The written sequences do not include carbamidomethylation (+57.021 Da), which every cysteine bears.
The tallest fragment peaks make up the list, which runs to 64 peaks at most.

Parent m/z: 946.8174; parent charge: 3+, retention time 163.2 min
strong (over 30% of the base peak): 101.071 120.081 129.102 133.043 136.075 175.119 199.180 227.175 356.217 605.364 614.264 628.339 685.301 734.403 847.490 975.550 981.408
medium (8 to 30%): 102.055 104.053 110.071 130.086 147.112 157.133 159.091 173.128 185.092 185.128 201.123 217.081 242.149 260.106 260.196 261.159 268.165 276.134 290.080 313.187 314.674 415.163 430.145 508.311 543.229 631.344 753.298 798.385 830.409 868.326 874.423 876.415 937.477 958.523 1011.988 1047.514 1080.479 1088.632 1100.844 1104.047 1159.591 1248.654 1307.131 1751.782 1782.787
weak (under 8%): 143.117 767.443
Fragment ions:
y1 +K	147.112
y2 +I	260.196
y4 +TF	508.311
y5 +P	605.364
y6 +E	734.403
y7 +L	847.490
y8 +Q	975.550
y9 +I	1088.632
y10 +C	1248.654
y16^2	1011.988
y17^2 +A	1047.514
y18^2 +L	1104.047
b2 +LL	227.175
b3 +E	356.217
b5 +FQ	631.344
y1-H2O	129.102
y1-NH3	130.086
y8-NH3	958.523
a2	199.180
LA-CO internal	157.133
LA internal	185.128
QL internal	242.149
FI internal	261.159
FQ internal	276.134
CE internal	290.080
QLA internal	313.187
imm Q	101.071
imm E	102.055
imm F	120.081
imm C(cam)	133.043
First choice: LLEFQLALKDCEECIQLEPTFIK via the M+1 peak - 0.80; or LLEFQ(deam)LALKDCEECIQLEPTFIK - 0.05
Protein match: Stress-induced-phosphoprotein 1 (STIP1, P31948) | Organism: Homo sapiens

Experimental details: The sample comes from Homo sapiens. The digesting enzyme was trypsin. Peptide fragmentation: HCD.